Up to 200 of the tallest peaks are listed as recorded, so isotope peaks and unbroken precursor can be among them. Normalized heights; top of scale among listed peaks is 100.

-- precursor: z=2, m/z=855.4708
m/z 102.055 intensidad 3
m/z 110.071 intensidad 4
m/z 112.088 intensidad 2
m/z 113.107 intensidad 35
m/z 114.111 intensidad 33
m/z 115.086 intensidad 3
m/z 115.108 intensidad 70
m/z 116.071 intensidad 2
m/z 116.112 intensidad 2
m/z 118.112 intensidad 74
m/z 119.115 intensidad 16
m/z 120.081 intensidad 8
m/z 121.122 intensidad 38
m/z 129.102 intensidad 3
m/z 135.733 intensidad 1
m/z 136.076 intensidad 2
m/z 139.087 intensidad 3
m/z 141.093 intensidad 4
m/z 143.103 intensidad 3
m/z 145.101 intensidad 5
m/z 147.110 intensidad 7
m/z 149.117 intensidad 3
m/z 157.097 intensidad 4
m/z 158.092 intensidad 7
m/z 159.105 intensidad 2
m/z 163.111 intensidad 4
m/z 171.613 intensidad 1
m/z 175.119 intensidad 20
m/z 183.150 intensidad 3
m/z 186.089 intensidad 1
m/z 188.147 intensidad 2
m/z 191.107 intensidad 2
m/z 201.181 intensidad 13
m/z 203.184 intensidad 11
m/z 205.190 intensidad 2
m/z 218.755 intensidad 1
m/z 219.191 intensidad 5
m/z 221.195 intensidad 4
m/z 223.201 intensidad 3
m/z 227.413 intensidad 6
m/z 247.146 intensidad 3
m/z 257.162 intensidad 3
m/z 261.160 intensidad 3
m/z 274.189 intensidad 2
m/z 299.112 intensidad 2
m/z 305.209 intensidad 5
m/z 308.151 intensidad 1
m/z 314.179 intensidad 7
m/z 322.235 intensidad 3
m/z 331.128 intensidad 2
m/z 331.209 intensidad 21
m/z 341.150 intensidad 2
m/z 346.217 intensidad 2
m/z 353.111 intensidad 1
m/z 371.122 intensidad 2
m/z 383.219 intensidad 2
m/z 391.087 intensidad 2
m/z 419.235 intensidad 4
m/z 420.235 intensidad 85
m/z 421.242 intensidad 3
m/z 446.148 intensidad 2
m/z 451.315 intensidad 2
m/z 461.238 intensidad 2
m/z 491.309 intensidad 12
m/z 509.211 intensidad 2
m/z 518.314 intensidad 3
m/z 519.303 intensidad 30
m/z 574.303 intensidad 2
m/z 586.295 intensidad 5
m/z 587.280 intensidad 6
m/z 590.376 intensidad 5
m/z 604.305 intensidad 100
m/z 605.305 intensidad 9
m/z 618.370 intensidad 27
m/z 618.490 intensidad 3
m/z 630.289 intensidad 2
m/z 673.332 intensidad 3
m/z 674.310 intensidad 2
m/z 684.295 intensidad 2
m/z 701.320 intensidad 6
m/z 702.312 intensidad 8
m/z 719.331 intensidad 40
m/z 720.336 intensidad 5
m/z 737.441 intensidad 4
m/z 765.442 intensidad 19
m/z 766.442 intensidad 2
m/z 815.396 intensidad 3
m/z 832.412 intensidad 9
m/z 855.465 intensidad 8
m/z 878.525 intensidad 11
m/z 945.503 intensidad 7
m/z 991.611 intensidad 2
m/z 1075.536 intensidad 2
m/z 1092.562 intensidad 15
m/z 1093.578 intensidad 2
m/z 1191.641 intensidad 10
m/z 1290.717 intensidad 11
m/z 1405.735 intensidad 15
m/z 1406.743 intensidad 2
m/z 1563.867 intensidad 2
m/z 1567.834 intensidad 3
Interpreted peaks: imm. E 102.055; imm. R-NH3 112.088; reporter 113.107; reporter 114.111; reporter 115.108; reporter 116.112; reporter 118.112; reporter 119.115; reporter 121.122; GV-CO internal 129.102; GV internal 157.097; y1-NH3 158.092; y1 175.119; VF internal 247.146; y2-NH3 257.162; FL internal 261.160; y2 274.189; y3-NH3 314.179; y3 331.209; b1 420.235; b1 M+1 421.242; a2 491.309; b2 519.303; y6-H2O 586.295; y6-NH3 587.280; a3 590.376; y6 604.305; y6 M+1 605.305; b3 618.370; y7-H2O 701.320; y7-NH3 702.312; y7 719.331; y7 M+1 720.336; b4 765.442; b4 M+1 766.442; y8-NH3 815.396; y8 832.412; parent++ 855.465; b5 878.525; y9 945.503; b6 991.611; y10-NH3 1075.536; y10 1092.562; y11 1191.641; y12 1290.717
Ranked matches:
1. [iTRAQ8plex]-DVVFLIDGSEGVR	almost certain
Modified residues: an iTRAQ 8-plex tag on the N-terminus
Elemental formula: C69[13C]7H124N19[15N]O24
Calculated mass: 1708.9303 Da
Error: -1.9 ppm
Bond coverage: 10 of 12
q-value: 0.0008
Precursor neutral mass: 1708.927 Da

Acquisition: Sampled organism(s): Capra hircus. Sample conditions: strain: Anhui white goat; material: ovary; itraq mix: prepubertal and pubertal ovaries. The digesting enzyme was trypsin. Mass spectrometer used: Q Exactive HF.